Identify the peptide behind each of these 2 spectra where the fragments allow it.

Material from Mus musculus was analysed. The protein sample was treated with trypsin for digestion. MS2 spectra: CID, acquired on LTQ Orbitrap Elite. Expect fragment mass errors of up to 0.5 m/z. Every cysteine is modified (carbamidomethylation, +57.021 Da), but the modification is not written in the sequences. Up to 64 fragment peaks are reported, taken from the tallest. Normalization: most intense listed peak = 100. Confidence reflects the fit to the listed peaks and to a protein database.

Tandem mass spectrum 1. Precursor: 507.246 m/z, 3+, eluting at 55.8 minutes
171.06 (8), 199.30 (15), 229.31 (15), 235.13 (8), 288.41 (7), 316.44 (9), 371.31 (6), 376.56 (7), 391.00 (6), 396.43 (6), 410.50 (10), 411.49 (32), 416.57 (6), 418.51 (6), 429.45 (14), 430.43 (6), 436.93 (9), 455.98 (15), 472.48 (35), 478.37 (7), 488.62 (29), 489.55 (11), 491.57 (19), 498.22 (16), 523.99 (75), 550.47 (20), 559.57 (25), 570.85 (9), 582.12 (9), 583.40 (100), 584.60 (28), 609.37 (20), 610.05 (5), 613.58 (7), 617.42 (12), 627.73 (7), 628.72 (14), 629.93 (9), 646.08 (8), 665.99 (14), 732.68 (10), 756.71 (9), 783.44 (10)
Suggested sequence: unknown

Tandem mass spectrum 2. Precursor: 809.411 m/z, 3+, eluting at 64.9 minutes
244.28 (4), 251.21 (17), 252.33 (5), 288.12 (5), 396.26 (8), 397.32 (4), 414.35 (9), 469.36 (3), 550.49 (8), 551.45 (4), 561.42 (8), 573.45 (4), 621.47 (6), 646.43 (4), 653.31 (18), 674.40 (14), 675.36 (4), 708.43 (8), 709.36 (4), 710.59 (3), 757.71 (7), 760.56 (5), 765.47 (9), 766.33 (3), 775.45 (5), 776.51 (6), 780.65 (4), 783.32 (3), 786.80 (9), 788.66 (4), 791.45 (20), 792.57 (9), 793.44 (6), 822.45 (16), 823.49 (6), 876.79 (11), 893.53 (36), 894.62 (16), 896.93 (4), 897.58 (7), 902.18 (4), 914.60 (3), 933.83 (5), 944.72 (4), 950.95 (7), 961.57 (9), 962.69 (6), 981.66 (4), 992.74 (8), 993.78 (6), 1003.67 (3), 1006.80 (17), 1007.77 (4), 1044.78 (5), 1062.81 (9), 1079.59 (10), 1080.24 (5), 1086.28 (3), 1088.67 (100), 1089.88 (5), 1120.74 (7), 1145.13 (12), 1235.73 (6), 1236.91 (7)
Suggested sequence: HIYFITGETKDQVANSAFVER via the M+1 peak 0.75; alternatively HIYFITGETKDQ[+0.9840]VANSAFVER 0.10
Source protein: Heat shock protein HSP 90-alpha (Hsp90aa1, P07901); Position in protein: 491-511; Taxon: Mus musculus
Peaks accounted for (best match): 893.53 (y8), 653.31 (b11++), 251.21 (b2), 1006.80 (y18++), 822.45 (y7), 894.62 (y8 isotope), 674.40 (b5), 876.79 (y16++), 1062.81 (b9), 414.35 (b3), 961.57 (b8), 708.43 (y6), 396.26 (b3-H2O), 992.74 (y9), 550.49 (y4), 561.42 (b4), 1120.74 (y10), 1235.73 (y11), 823.49 (y7 isotope), 993.78 (y9 isotope), 621.47 (y5), 962.69 (b8 isotope), 775.45 (b6), 709.36 (y6 isotope), 675.36 (b5 isotope), 551.45 (y4 isotope)